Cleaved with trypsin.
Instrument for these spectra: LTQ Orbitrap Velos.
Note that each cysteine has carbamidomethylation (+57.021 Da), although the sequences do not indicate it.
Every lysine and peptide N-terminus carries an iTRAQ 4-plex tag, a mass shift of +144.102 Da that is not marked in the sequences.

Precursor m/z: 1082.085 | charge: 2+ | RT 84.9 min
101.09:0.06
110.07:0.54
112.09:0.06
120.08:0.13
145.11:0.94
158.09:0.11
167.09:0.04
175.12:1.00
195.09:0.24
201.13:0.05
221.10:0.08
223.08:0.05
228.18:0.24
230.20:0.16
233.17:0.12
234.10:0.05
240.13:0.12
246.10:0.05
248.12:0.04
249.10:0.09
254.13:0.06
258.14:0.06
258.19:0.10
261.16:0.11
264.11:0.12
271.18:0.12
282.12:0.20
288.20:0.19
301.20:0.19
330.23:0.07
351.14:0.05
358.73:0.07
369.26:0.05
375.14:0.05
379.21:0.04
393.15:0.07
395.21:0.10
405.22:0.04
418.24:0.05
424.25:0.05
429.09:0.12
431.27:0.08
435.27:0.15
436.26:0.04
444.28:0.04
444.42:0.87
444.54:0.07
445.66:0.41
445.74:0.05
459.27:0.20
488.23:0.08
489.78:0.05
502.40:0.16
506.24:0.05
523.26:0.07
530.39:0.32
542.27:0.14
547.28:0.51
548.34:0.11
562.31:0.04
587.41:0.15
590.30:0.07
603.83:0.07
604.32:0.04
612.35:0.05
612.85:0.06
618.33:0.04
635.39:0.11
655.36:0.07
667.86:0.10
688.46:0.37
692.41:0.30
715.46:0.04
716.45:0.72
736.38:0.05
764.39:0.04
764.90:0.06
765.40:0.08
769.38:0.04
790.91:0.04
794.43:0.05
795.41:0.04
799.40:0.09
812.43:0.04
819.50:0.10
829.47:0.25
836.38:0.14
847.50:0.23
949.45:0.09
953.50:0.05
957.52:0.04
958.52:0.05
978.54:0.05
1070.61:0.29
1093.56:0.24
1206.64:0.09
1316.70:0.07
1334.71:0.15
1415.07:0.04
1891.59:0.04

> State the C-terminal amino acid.
Arginine (R)

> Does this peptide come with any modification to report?
None.

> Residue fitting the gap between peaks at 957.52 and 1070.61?
They sit 113.09 apart, and that matches leucine or isoleucine (L/I) (residue mass 113.08).

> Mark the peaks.
110.07: imm H, 112.09: imm R-NH3, 120.08: imm F, 145.11: tag ion, 158.09: y1-NH3, 167.09: int(HG-CO), 175.12: y1, 195.09: int(HG), 201.13: int(SL), 230.20: a1, 233.17: int(LF-CO), 240.13: int(GSL-H2O), 258.14: int(GSL), 258.19: b1, 261.16: int(LF), 264.11: int(HGS-H2O), 271.18: y2-NH3, 282.12: int(HGS), 288.20: y2, 395.21: int(HGSL), 418.24: y3-NH3, 435.27: y3, 459.27: int(KGE), 502.40: a2, 530.39: b2, 587.41: b3, 603.83: b8++, 635.39: y5, 667.86: b9++, 688.46: a4, 692.41: y6, 716.45: b4, 736.38: b10++, 764.90: b11++, 799.40: b12-H2O++, 812.43: y7-NH3, 819.50: a5, 829.47: y7, 847.50: b5, 953.50: y15++, 957.52: y8, 958.52: y8 13C, 978.54: b6, 1070.61: y9, 1093.56: b7, 1206.64: b8, 1334.71: b9

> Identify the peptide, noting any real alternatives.
LKGEMMDLQHGSLFLR (confident)

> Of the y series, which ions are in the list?
y1, y2, y3, y5, y6, y7, y8, y9 and y15.

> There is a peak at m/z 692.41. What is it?
The ion observed at m/z 692.41 is y6. It represents the last 6 residues (GSLFLR), charge 1+.

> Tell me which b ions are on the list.
b1, b2, b3, b4, b5, b6, b7, b8, b9, b10 and b11.

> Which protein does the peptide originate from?
L-lactate dehydrogenase A chain (LDHA, P00338), residues 58 to 73.